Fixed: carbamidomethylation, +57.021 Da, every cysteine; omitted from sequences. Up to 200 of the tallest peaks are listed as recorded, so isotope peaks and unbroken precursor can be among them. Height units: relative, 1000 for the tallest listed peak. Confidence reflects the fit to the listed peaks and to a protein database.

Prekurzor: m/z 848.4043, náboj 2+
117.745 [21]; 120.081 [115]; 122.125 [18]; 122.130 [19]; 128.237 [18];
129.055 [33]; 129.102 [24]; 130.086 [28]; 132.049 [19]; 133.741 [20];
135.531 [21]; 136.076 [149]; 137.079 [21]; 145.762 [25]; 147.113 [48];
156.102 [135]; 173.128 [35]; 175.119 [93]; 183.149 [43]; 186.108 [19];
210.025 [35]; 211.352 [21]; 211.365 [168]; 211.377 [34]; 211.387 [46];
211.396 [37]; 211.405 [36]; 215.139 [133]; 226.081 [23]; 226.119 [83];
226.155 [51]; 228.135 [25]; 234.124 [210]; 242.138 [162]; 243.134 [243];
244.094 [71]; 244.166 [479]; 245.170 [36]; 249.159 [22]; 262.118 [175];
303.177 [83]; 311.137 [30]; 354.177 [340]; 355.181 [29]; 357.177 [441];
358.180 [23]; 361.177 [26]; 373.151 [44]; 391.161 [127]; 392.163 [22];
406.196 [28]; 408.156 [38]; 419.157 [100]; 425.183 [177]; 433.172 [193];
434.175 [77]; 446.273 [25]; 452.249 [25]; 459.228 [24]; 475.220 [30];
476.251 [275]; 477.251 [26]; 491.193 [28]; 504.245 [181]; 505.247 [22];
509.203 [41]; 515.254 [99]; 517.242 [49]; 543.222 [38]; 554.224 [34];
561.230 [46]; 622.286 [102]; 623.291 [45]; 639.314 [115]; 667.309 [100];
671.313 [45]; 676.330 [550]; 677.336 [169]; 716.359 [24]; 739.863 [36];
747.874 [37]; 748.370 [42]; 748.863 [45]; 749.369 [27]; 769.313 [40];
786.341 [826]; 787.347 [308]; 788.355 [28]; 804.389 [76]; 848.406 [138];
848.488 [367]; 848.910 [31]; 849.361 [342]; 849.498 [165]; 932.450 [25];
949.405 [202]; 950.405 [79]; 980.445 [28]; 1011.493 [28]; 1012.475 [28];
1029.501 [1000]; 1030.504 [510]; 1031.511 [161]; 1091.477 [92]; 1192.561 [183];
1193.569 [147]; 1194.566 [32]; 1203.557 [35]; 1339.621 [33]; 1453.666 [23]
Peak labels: 147.113 is y1; 244.166 is y2; 676.330 is y6; 804.389 is y7; 932.450 is y8; 1029.501 is y9; 515.254 is y9++; 1192.561 is y10; 1339.621 is y11; 1453.666 is y12; 243.134 is b2; 357.177 is b3; 504.245 is b4; 667.309 is b5; 129.102 is y1-H2O; 130.086 is y1-NH3; 226.155 is y2-H2O; 1011.493 is y9-H2O; 1012.475 is y9-NH3; 215.139 is a2; 476.251 is a4; 639.314 is a5; 848.406 is p++; 226.081 is internal EN-H2O; 226.119 is internal PQ; 234.124 is internal NF-CO; 244.094 is internal EN; 262.118 is internal NF; 311.137 is internal FY; 354.177 is internal PQQ; 373.151 is internal ENF-H2O; 391.161 is internal ENF; 425.183 is internal NFY; 433.172 is internal PGYD; 517.242 is internal YPQQ; 554.224 is internal ENFY; 671.313 is internal PQQPGY; 120.081 is F immonium; 136.076 is Y immonium; 137.079 is Y immonium isotope; 245.170 is y2 isotope; 355.181 is internal PQQ isotope; 358.180 is b3 isotope; 392.163 is internal ENF isotope; 434.175 is internal PGYD isotope; 477.251 is a4 isotope; 505.247 is b4 isotope; 677.336 is y6 isotope; 848.910 is p++ isotope; 1030.504 is y9 isotope; 1031.511 is y9 2nd isotope; 1193.569 is y10 isotope; 1194.566 is y10 2nd isotope
Hits:
#1 LENFYPQQPGYDPK (0.99)
Modified residues: none; Formula: C79H110N18O24; Calculated mass: 1694.7940 Da; Explained intensity: 62%; Backbone bonds with an ion: 9 of 13; Protein match: Sll2002 protein (sll2002, P73680); Organism: Synechocystis sp.

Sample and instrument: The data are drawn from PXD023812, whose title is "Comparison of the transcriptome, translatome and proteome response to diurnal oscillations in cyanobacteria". In terms of species, the sample is from Synechocystis sp. PCC 6803 substr. GT-I. The peptides result from digestion with trypsin. The fragmentation method was HCD, and the measurements were made on Q Exactive HF.